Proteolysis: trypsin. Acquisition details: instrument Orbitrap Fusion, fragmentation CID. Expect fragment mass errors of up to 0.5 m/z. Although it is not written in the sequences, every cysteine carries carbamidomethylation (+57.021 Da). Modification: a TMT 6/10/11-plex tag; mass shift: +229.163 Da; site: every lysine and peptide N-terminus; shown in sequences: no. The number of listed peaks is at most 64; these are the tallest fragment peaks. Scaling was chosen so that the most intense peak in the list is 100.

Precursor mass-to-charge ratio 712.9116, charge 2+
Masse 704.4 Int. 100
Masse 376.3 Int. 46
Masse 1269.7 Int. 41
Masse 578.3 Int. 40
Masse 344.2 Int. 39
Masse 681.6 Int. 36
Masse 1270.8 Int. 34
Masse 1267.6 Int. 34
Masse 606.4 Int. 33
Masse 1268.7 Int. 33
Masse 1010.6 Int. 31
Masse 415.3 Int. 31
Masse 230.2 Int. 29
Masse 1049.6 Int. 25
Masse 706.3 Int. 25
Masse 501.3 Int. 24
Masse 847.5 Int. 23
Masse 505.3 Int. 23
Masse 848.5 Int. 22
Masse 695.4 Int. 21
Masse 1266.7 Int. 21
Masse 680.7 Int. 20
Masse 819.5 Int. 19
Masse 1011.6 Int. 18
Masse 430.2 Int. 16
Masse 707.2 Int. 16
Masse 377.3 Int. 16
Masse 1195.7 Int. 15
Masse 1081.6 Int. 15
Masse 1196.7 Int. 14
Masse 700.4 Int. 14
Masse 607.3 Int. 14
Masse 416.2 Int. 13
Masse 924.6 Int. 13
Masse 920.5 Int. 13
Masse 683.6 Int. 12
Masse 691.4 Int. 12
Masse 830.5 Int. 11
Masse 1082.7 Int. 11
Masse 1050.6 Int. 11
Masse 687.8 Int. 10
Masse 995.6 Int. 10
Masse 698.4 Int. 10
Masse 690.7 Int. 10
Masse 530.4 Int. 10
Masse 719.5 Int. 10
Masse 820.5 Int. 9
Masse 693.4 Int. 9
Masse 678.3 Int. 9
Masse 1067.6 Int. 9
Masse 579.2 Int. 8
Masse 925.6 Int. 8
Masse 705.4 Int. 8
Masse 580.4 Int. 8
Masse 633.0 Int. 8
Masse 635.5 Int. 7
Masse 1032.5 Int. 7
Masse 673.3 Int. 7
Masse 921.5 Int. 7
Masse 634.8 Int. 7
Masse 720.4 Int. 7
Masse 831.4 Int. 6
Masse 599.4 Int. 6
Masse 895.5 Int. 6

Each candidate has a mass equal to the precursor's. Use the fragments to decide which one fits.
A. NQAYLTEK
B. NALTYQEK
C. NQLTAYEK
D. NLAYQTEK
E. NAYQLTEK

E, sequence NAYQLTEK. A count of matched b and y ions gives 10 for A, 9 for B, 6 for C, 9 for D and 14 for E.

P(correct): 0.99
Matched peaks: 376.3 y1, 505.3 y2, 606.4 y3, 719.5 y4, 847.5 y5, 1010.6 y6, 1081.6 y7, 344.2 b1, 415.3 b2, 578.3 b3, 706.3 b4, 819.5 b5, 920.5 b6, 1049.6 b7, 830.5 y5-NH3, 1032.5 b7-NH3, 377.3 y1 M+1, 579.2 b3 M+1, 607.3 y3 M+1, 820.5 b5 M+1, 831.4 y5-NH3 M+1, 921.5 b6 M+1, 1011.6 y6 M+1, 1050.6 b7 M+1, 1082.7 y7 M+1